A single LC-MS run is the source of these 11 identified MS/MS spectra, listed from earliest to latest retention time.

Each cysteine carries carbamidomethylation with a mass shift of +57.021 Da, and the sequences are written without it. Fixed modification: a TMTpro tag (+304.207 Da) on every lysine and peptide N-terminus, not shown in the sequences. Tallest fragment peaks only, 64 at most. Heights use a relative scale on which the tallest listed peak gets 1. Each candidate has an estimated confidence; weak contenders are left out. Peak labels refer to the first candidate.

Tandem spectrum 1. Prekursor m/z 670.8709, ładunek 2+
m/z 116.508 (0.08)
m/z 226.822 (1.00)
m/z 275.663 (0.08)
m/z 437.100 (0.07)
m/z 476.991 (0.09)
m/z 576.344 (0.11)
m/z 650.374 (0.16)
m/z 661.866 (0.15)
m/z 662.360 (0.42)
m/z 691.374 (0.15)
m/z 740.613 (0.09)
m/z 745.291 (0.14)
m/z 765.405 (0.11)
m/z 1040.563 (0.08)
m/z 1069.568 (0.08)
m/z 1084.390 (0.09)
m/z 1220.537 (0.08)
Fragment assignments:
* 576.344 = b2
* 650.374 = y5
* 661.866 = prec-H2O²⁺
* 662.360 = prec-NH3²⁺
* 691.374 = b3
* 765.405 = y6
* 1069.568 = b6
Candidate sequences:
  RDDLQHPR (fairly confident, 90%)

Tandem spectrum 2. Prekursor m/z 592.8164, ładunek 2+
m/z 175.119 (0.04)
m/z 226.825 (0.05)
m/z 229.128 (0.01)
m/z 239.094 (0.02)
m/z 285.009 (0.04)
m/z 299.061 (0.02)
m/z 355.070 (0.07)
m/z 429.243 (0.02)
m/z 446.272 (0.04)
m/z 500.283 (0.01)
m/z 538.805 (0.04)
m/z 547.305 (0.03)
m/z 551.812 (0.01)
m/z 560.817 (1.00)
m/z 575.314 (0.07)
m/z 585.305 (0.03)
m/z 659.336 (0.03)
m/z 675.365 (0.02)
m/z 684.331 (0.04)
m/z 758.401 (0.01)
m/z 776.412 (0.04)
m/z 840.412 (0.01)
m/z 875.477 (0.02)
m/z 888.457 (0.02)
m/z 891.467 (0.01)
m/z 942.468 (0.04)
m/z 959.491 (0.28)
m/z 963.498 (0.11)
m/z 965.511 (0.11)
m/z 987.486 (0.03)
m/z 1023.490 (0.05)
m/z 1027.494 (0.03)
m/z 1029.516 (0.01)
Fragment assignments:
* 175.119 = y1
* 229.128 = y2-NH3
* 429.243 = y4-NH3
* 446.272 = y4
* 560.817 = prec-CH4SO²⁺
* 575.314 = y5
* 659.336 = y6-NH3
* 675.365 = b4-CH4SO
* 776.412 = b5-CH4SO
* 840.412 = b5
* 875.477 = b6-CH4SO
Candidate sequences:
  GM[+15.9949]TETVAR (fairly confident, 90%)

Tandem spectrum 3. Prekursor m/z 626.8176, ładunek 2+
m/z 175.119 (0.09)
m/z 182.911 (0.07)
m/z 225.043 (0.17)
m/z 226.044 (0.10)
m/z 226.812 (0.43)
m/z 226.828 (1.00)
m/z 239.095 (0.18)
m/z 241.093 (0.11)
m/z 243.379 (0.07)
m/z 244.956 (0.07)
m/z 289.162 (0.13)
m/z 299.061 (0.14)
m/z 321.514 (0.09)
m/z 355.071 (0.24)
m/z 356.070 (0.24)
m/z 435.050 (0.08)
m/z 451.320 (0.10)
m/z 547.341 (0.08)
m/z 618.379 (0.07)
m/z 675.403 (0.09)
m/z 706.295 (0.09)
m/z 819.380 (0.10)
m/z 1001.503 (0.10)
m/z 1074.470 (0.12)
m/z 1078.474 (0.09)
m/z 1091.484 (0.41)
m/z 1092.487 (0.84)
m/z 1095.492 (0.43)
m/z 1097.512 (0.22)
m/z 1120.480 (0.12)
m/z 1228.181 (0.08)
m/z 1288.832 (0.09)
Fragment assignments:
* 175.119 = y1
* 289.162 = y2
* 547.341 = b2
* 618.379 = b3
* 675.403 = b4
* 706.295 = y6
* 819.380 = y7
Candidate sequences:
  EIAGCENR (fairly confident, 90%)

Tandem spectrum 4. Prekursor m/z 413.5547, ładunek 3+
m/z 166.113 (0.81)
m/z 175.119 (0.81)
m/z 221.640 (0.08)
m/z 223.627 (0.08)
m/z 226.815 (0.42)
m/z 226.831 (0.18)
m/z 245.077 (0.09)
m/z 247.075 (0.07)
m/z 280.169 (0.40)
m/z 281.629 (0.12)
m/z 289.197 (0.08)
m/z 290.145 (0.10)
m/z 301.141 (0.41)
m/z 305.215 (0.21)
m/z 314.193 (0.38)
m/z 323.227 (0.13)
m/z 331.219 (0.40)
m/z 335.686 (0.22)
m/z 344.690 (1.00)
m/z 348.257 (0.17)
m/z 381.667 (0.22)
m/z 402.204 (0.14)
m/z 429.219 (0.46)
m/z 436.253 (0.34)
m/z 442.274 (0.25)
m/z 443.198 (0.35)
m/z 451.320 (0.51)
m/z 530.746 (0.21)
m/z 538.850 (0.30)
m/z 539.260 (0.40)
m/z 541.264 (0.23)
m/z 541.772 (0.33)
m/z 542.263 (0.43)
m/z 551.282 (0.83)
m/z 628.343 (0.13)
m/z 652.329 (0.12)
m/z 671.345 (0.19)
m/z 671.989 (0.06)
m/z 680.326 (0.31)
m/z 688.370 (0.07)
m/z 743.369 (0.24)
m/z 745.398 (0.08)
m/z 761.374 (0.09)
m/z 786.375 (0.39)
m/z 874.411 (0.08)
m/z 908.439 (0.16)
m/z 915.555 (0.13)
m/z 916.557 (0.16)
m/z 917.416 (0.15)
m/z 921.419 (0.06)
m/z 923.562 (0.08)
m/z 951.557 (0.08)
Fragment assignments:
* 166.113 = y2²⁺
* 175.119 = y1
* 223.627 = y3²⁺
* 245.077 = int(DE)
* 280.169 = y4²⁺
* 305.215 = whole tag
* 314.193 = y2-NH3
* 331.219 = y2
* 335.686 = y5-H2O²⁺
* 344.690 = y5²⁺
* 402.204 = y6²⁺
* 429.219 = y3-NH3
* 436.253 = b1
* 551.282 = b2
* 652.329 = a3
* 671.345 = y5-NH3
* 680.326 = b3
* 688.370 = y5
* 786.375 = y6-NH3
* 908.439 = b5
Candidate sequences:
  MDEIDRR (confident, 99%)

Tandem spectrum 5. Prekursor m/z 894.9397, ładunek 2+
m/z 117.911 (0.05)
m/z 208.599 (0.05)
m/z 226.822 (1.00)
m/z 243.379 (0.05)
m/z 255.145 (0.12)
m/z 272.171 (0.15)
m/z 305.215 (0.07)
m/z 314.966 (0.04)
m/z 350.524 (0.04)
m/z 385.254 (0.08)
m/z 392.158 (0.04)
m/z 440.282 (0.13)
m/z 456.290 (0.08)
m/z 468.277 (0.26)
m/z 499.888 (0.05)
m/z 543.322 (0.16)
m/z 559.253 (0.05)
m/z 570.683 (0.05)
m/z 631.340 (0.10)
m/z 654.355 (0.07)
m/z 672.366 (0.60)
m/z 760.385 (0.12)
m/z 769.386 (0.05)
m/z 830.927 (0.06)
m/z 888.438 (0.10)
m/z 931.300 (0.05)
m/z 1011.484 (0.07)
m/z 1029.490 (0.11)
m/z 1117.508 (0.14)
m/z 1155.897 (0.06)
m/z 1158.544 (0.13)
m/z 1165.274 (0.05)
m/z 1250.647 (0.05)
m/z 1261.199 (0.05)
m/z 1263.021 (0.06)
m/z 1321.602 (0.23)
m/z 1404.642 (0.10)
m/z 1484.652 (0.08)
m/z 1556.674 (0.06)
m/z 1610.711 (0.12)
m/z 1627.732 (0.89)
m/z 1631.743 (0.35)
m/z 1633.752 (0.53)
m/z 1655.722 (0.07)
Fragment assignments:
* 255.145 = y2-NH3
* 272.171 = y2
* 305.215 = whole tag
* 385.254 = y3
* 440.282 = a1
* 456.290 = y4
* 468.277 = b1
* 543.322 = y5
* 631.340 = b2
* 654.355 = y6-H2O
* 672.366 = y6
* 760.385 = b3
* 769.386 = y7-H2O
* 888.438 = b4
* 1011.484 = y9-H2O
* 1029.490 = y9
* 1117.508 = b6
* 1158.544 = y10
* 1321.602 = y11
* 1404.642 = b9
Candidate sequences:
  YYEQNDESALPR (confident, 99%)

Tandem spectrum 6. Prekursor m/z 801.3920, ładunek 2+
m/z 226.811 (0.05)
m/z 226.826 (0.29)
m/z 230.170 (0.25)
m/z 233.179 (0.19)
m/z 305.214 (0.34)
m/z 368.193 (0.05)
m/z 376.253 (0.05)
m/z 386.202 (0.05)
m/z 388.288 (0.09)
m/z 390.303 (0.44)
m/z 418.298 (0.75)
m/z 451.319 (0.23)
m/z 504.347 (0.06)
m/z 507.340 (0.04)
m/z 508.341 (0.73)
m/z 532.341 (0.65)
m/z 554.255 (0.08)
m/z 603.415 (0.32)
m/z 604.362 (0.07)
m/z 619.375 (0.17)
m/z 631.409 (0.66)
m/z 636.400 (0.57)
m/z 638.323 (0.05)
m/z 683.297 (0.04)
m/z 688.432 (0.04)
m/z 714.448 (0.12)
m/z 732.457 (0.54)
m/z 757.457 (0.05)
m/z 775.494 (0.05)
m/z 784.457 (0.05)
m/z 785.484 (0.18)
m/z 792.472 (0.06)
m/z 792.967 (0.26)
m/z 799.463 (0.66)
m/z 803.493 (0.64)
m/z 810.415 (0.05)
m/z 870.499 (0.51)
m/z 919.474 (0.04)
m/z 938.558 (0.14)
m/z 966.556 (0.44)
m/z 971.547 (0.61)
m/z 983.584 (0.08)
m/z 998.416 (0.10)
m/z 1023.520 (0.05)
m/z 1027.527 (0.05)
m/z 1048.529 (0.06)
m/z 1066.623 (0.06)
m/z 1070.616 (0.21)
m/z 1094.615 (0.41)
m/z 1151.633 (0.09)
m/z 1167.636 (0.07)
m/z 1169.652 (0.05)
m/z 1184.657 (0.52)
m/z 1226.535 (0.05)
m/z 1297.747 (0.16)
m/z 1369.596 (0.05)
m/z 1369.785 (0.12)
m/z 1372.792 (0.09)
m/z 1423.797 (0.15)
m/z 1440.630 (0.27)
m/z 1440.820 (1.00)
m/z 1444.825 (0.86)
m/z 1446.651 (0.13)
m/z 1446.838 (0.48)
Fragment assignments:
* 305.214 = whole tag
* 376.253 = b1
* 554.255 = y4
* 604.362 = b3
* 683.297 = y5
* 919.474 = b5
* 998.416 = y7
* 1048.529 = b6
* 1226.535 = y9
Candidate sequences:
  AVEWEEYSER (fairly confident, 90%)
Probably mixed in: INVTAYQGK (2+), giving y1 451.319, y2 508.341, b2 532.341, b3 631.409, y3 636.400, b4 732.457, y4 799.463, b5 803.493, y5 870.499, b6 966.556, y6 971.547, y7 1070.616, b7 1094.615, b8 1151.633, y8 1184.657

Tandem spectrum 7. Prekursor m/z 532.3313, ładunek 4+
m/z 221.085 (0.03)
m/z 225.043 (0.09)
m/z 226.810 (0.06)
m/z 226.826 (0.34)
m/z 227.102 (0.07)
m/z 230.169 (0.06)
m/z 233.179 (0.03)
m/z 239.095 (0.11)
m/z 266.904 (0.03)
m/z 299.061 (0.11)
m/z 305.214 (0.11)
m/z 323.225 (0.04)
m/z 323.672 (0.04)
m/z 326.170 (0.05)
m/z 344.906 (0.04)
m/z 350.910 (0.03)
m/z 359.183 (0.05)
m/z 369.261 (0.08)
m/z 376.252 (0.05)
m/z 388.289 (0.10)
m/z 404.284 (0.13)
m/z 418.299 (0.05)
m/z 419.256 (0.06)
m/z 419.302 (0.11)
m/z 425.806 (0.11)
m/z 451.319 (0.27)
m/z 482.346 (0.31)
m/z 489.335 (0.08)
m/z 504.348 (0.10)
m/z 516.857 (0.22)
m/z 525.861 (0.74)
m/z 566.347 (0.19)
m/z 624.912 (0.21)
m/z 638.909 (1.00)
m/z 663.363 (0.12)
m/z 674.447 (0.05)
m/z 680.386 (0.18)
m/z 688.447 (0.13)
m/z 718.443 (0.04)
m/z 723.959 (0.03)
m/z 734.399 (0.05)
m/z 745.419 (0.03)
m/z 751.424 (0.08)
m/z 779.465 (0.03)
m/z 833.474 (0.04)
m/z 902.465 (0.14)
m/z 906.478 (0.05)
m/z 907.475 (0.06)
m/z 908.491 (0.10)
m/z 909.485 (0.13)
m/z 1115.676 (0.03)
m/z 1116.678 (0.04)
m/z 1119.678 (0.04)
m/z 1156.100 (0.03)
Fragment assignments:
* 227.102 = int(PE)
* 305.214 = whole tag
* 326.170 = int(PEV)
* 369.261 = b1²⁺
* 425.806 = b2²⁺
* 451.319 = y1
* 482.346 = b3²⁺
* 516.857 = b4-H2O²⁺
* 525.861 = b4²⁺
* 566.347 = y2
* 638.909 = b6²⁺
* 663.363 = y3-NH3
* 680.386 = y3
* 688.447 = b7²⁺
* 723.959 = b8²⁺
* 734.399 = y4-NH3
* 751.424 = y4
* 833.474 = y5-NH3
Candidate sequences:
  KLLSPEVANDK (confident, 99%)

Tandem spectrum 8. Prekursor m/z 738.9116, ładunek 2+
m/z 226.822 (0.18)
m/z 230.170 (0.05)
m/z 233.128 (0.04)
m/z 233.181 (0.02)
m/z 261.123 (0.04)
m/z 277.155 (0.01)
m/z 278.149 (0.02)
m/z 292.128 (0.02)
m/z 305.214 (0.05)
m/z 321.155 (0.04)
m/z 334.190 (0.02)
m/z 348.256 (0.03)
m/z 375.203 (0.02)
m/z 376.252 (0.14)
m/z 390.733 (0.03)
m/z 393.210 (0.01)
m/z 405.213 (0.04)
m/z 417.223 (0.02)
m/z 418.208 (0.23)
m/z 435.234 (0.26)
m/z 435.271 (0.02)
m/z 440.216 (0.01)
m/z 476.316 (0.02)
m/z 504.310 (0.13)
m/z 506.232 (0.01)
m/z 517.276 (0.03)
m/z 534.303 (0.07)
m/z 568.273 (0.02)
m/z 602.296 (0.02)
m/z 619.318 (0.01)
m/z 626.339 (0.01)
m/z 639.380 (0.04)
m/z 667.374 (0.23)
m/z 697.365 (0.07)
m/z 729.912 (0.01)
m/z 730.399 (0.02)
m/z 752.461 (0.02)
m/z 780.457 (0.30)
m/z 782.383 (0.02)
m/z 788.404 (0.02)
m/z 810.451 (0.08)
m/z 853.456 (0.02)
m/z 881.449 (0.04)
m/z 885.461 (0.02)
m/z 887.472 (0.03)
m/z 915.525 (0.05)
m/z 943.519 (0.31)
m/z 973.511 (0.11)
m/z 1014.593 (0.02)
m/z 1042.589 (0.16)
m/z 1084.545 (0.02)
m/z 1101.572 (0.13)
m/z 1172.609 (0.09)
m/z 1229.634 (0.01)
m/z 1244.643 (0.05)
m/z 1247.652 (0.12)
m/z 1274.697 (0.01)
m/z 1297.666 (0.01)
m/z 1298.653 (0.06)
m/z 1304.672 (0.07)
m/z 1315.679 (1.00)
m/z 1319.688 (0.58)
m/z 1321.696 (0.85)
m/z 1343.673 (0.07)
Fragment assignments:
* 305.214 = whole tag
* 321.155 = y2-NH3
* 348.256 = a1
* 376.252 = b1
* 405.213 = int(QYL)
* 417.223 = y3-H2O
* 418.208 = y3-NH3
* 435.234 = y3
* 440.216 = int(YLY)
* 476.316 = a2
* 504.310 = b2
* 517.276 = y4-NH3
* 534.303 = y4
* 568.273 = int(QYLY)
* 639.380 = a3
* 667.374 = b3
* 697.365 = y5
* 729.912 = prec-H2O²⁺
* 730.399 = prec-NH3²⁺
* 752.461 = a4
* 780.457 = b4
* 810.451 = y6
* 915.525 = a5
* 943.519 = b5
* 973.511 = y7
* 1014.593 = a6
* 1042.589 = b6
* 1084.545 = y8-NH3
* 1101.572 = y8
Candidate sequences:
  AQYLYVPYR (confident, 99%)

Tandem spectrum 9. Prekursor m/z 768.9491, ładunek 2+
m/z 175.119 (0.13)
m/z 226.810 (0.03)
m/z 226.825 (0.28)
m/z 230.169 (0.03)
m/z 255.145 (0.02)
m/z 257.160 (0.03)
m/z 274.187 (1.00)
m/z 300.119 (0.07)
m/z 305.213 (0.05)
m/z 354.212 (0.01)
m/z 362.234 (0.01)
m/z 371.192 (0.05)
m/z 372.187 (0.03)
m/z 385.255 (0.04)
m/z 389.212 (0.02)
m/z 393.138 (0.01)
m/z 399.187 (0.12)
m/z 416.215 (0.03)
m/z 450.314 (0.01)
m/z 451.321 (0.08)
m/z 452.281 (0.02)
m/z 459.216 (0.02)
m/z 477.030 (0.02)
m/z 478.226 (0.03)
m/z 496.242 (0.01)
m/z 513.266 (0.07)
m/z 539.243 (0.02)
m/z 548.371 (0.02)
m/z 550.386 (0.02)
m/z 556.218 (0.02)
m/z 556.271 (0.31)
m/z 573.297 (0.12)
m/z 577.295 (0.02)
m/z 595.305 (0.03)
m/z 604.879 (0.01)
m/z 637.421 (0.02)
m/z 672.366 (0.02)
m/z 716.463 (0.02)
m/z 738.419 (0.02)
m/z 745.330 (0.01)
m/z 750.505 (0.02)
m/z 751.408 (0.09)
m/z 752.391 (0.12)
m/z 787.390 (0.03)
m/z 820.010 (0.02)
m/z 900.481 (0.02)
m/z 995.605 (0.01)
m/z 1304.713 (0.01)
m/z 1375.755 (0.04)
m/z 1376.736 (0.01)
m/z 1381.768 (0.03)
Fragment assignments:
* 305.213 = whole tag
* 362.234 = b1
* 451.321 = y1
* 550.386 = y2
* 637.421 = y3
* 672.366 = b3
* 750.505 = y4
* 787.390 = b4
* 900.481 = b5
Candidate sequences:
  GYFDLSVK (fairly confident, 90%)

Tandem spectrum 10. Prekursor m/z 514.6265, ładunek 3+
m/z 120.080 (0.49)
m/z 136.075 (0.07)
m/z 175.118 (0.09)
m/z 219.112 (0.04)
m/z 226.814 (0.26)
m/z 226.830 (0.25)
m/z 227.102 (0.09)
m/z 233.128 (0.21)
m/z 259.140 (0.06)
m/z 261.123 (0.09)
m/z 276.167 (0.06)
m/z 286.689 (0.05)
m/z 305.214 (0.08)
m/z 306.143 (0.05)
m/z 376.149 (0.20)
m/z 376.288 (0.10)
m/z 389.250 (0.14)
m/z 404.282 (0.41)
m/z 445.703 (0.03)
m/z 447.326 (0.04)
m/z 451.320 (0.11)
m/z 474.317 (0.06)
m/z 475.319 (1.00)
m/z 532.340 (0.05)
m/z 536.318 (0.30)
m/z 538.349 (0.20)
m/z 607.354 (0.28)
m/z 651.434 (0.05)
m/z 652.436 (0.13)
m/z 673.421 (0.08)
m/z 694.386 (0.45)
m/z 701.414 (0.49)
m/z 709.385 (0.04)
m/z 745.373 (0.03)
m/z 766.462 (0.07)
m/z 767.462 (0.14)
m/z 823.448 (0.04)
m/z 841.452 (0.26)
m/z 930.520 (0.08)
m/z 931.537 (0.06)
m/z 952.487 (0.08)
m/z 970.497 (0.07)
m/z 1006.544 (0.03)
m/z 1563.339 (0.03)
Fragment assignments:
* 120.080 = Imm-F
* 175.118 = y1
* 219.112 = int(AF)
* 227.102 = int(PE)
* 259.140 = y2-NH3
* 276.167 = y2
* 305.214 = whole tag
* 306.143 = int(FSA)
* 376.288 = a1
* 389.250 = y3
* 404.282 = b1
* 447.326 = a2
* 475.319 = b2
* 536.318 = y4
* 607.354 = y5
* 673.421 = a4
* 694.386 = y6
* 701.414 = b4
* 823.448 = y7-H2O
* 841.452 = y7
* 952.487 = y8-H2O
* 970.497 = y8
* 1006.544 = b7
Candidate sequences:
  VAPEFSAFLTR (confident, 99%)

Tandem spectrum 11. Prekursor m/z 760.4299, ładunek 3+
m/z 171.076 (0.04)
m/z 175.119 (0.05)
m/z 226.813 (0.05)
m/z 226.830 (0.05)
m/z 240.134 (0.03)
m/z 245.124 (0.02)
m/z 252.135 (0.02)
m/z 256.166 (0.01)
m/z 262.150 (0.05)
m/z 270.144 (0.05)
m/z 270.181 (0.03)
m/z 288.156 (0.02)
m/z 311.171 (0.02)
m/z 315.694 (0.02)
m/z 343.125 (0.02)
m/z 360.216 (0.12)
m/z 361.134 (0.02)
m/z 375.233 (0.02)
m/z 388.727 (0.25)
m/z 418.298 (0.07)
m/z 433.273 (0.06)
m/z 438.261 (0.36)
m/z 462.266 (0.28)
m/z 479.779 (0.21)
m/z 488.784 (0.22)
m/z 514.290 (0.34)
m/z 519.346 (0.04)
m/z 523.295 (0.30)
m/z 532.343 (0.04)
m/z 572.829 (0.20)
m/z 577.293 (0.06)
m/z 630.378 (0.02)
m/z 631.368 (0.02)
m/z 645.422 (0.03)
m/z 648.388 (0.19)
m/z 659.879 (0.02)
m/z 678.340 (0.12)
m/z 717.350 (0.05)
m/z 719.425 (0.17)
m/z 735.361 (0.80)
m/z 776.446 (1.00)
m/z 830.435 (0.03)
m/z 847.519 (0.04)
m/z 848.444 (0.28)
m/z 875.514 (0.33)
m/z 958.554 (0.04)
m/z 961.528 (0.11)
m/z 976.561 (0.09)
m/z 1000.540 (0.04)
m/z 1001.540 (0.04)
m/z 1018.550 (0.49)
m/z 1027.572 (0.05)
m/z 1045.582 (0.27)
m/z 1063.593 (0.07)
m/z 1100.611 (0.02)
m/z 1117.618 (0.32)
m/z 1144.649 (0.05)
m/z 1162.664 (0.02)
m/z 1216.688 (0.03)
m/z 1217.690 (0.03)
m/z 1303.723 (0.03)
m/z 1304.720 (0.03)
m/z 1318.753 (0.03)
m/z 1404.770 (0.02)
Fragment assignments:
* 175.119 = y1
* 245.124 = y2-NH3
* 256.166 = int(VVG)
* 262.150 = y2
* 270.144 = int(VTS-H2O)
* 270.181 = int(VGL)
* 288.156 = int(VTS)
* 361.134 = int(GTDS)
* 375.233 = y3
* 418.298 = b1
* 462.266 = y4
* 519.346 = b2
* 577.293 = y5
* 630.378 = b3-H2O
* 648.388 = b3
* 678.340 = y6
* 717.350 = y7-H2O
* 719.425 = b4
* 735.361 = y7
* 776.446 = b5
* 830.435 = y8-H2O
* 847.519 = a6
* 848.444 = y8
* 875.514 = b6
* 958.554 = b7-H2O
* 961.528 = y9
* 976.561 = b7
* 1000.540 = y10-H2O
* 1001.540 = y10-H2O 13C
* 1018.550 = y10
* 1045.582 = b8-H2O
* 1063.593 = b8
* 1117.618 = y11
* 1144.649 = b9-H2O
* 1162.664 = b9
* 1216.688 = y12
* 1217.690 = y12 13C
* 1303.723 = y13
* 1304.720 = y13 13C
* 1318.753 = b11
* 1404.770 = y14
Candidate sequences:
  LTEAGVTSVVGLLGTDSISR (confident, 99%)

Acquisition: Digestion protease: trypsin. Spectra were acquired on Orbitrap Fusion Lumos.